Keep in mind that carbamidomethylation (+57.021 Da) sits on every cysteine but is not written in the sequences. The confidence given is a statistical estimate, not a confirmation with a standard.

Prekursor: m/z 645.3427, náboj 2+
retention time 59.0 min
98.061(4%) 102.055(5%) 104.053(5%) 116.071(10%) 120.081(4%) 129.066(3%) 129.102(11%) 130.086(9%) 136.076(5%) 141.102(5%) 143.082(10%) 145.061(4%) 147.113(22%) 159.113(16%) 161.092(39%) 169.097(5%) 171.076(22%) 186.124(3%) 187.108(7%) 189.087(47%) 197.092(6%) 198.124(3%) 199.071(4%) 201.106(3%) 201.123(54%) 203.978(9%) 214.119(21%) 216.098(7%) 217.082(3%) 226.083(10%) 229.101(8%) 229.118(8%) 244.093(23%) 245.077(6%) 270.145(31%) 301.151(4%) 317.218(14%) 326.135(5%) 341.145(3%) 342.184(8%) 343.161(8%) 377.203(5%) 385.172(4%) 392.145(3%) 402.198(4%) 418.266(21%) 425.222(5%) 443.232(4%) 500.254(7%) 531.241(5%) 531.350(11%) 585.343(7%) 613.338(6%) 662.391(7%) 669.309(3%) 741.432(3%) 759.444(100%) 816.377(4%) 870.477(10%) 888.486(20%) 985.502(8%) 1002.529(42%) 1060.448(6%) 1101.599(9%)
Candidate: TSVNEPMLTGIK [very strong, 99%]
Modifications: none
Monoisotopic mass: 1288.6697 Da
Mass error: +0.9 ppm
Share of listed intensity explained: 77%
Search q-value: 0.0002
Precursor neutral mass: 1288.671 Da
Residues the ladder does not order: T1-S2, G10-I11
Peak labels: 147.113 = y1+ | 317.218 = y3+ | 418.266 = y4+ | 531.350 = y5+ | 662.391 = y6+ | 759.444 = y7+ | 888.486 = y8+ | 1002.529 = y9+ | 1101.599 = y10+ | 189.087 = b2+ | 402.198 = b4+ | 531.241 = b5+ | 129.102 = y1-H2O+ | 130.086 = y1-NH3+ | 741.432 = y7-H2O+ | 870.477 = y8-H2O+ | 985.502 = y9-NH3+ | 171.076 = b2-H2O+ | 270.145 = b3-H2O+ | 385.172 = b4-NH3+ | 161.092 = a2+ | 159.113 = internal SV-CO | 169.097 = internal SV-H2O | 186.124 = internal VN-CO | 187.108 = internal SV | 201.106 = internal PM-CO | 214.119 = internal VN | 216.098 = internal NE-CO | 226.083 = internal NE-H2O | 229.101 = internal PM | 244.093 = internal NE | 301.151 = internal SVN | 341.145 = internal NEP | 342.184 = internal PML | 343.161 = internal VNE | 443.232 = internal PMLT | 500.254 = internal PMLTG | 613.338 = internal PMLTGI | 102.055 = imm(E) | 104.053 = imm(M)

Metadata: Proteins were proteolysed with trypsin. Instrument of acquisition: Q Exactive.